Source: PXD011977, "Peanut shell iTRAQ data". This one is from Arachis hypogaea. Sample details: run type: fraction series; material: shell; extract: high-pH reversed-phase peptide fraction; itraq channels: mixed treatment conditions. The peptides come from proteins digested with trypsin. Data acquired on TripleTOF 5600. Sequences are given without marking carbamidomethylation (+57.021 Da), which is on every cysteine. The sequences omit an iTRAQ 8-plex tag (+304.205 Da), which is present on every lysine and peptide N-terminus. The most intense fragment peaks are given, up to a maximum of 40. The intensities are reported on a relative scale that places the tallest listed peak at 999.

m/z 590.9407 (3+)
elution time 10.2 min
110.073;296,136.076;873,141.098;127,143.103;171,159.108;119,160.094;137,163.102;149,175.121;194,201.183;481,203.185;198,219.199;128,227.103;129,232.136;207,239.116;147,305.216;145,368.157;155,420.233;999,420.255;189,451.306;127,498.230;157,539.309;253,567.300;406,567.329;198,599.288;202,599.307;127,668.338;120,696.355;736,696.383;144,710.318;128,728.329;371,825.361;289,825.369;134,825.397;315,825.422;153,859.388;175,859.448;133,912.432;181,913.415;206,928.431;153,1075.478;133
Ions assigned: 175.121 [y1] | 232.136 [y2] | 599.288 [y5] | 728.329 [y6] | 825.397 [y7] | 912.432 [y8] | 1075.478 [y9] | 420.233 [b1] | 567.300 [b2] | 696.355 [b3] | 710.318 [y6-H2O] | 928.431 [b5-H2O] | 539.309 [a2] | 227.103 [internal PE] | 368.157 [internal ETH] | 110.073 [H immonium] | 136.076 [Y immonium]
Candidate: DFEYSPETHEGR
Confidence: confident, 99%
Close rivals: none in contention
Theoretical neutral mass: 1769.8163 Da; Precursor error: -9.1 ppm; Share of listed intensity explained: 59%; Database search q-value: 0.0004; Neutral mass: 1769.800 Da; Order not shown by the fragments: T8-E10